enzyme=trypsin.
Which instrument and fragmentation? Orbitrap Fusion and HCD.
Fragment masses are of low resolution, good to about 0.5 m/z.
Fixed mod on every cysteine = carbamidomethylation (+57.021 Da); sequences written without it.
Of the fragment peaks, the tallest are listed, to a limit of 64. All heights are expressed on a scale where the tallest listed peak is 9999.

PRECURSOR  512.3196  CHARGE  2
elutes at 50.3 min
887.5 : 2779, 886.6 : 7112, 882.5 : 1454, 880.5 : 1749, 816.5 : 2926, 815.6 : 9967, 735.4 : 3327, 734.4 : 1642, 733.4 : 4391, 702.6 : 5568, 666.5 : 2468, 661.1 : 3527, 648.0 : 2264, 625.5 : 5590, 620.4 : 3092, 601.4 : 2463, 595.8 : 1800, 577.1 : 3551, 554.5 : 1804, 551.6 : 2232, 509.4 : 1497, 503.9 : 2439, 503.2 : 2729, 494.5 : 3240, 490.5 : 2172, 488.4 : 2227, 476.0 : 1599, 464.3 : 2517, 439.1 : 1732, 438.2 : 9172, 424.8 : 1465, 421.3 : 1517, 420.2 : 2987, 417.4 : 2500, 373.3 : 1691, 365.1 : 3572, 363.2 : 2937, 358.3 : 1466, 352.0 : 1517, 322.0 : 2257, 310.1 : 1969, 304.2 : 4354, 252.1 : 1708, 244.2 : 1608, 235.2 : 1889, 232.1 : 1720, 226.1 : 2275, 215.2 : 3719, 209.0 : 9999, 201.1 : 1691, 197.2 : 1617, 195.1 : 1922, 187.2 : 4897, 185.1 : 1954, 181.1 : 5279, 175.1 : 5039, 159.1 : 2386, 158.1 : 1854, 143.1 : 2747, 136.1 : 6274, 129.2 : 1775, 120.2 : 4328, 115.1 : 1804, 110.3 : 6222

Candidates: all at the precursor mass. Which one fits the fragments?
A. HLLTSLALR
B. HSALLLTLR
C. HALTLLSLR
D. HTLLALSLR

Option C.

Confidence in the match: secure, 99%
What each peak is:
209.0: b2
815.6: y7
886.6: y8
702.6: y6
181.1: a2
175.1: y1
304.2: b3-H2O
816.5: y7 M+1
887.5: y8 M+1
503.2: precursor-H2O²⁺
601.4: y5
322.0: b3
488.4: y4
158.1: y1-NH3
352.0: y6²⁺
358.3: y3-NH3